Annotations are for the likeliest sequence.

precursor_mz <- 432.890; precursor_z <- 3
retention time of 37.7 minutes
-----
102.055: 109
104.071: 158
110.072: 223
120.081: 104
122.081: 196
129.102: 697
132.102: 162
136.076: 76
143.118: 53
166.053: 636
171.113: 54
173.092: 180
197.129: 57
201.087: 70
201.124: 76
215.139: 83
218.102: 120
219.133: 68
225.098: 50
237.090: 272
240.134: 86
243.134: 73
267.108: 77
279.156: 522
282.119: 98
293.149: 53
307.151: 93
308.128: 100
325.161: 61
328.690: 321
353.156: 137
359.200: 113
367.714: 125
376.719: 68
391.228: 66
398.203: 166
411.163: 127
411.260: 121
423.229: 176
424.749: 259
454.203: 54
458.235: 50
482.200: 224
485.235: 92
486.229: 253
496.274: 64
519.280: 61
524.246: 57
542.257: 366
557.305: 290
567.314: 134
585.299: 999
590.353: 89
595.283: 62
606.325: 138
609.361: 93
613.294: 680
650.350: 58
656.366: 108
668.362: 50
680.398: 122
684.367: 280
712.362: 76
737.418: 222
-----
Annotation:
132.102: y1 +L
398.203: y3 +HE
485.235: y4 +S
542.257: y5 +G
613.294: y6 +A
307.151: y6++
712.362: y7 +V
201.087: b2 +AE
486.229: b4 +RE
585.299: b5 +V
684.367: b6 +V
243.134: y2-H2O
524.246: y5-H2O
595.283: y6-H2O
173.092: a2
458.235: a4
557.305: a5
282.119: int. GSH
353.156: int. AGSH
411.163: int. GSHE
102.055: E immonium
110.072: H immonium
Proposed peptide: AEREVVAGSHEL
Assignment confidence: confident
Modified residues: none
Calculated monoisotopic mass: 1295.6470 Da
Bonds covered: 8 of 11
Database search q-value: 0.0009
Source protein: Spectrin beta chain, non-erythrocytic 1 (SPTBN1, Q01082)
Organism: Homo sapiens

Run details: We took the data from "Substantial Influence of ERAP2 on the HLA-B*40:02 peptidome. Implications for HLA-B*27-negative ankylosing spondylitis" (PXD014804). Sample: Homo sapiens. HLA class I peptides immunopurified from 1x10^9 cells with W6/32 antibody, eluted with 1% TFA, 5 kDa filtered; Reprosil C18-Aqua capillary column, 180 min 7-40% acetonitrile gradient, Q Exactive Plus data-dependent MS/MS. The experiment did not involve protease digestion of the sample. MS2 fragmentation method: HCD.